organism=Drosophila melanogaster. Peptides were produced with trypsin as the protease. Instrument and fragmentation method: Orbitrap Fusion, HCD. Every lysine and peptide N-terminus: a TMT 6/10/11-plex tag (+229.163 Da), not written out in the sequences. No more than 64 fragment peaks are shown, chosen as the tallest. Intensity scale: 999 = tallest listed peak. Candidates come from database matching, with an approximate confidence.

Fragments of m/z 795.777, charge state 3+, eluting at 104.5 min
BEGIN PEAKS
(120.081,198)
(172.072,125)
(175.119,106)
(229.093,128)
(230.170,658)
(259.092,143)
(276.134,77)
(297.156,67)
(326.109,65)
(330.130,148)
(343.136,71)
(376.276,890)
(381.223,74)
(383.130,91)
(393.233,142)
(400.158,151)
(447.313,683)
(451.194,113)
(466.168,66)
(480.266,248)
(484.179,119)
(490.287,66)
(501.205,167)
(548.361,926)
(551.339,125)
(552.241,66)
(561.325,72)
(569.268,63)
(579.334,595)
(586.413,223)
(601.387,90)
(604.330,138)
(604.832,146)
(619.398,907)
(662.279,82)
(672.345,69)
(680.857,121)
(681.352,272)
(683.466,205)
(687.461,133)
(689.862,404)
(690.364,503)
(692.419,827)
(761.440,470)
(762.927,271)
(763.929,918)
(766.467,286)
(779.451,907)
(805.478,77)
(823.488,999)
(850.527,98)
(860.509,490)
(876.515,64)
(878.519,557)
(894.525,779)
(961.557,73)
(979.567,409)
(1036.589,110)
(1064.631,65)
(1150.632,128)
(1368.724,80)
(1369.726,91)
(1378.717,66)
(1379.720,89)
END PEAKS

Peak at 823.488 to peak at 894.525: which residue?
The step is 71.037; alanine (A) has residue mass 71.037 and matches it.

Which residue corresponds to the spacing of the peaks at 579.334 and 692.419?
A difference of 113.085 is observed; it matches leucine or isoleucine (L/I), residue mass 113.084.

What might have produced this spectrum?
YSVLSVTGNGNGLAGFATAK (confident, 99%)

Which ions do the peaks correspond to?
y6 (823.488), y3 (548.361), y4 (619.398), b5 (779.451), y1 (376.276), b4 (692.419), y7 (894.525), y2 (447.313), tag ion (230.170), b3 (579.334), b6 (878.519), b6-H2O (860.509), b5-H2O (761.440), b7 (979.567), y5 (766.467), b2 (480.266), immonium F (120.081), b1 (393.233), internal GNG (229.093), b9 (1150.632), internal GN (172.072), a3 (551.339), b8 (1036.589), a6 (850.527), y4-H2O (601.387), b12 M+1 (1379.720), internal AGF (276.134), y6-H2O (805.478), b7-H2O (961.557), b3-H2O (561.325), internal GNGN (343.136), b12 (1378.717), y9 (1064.631), y7-H2O (876.515)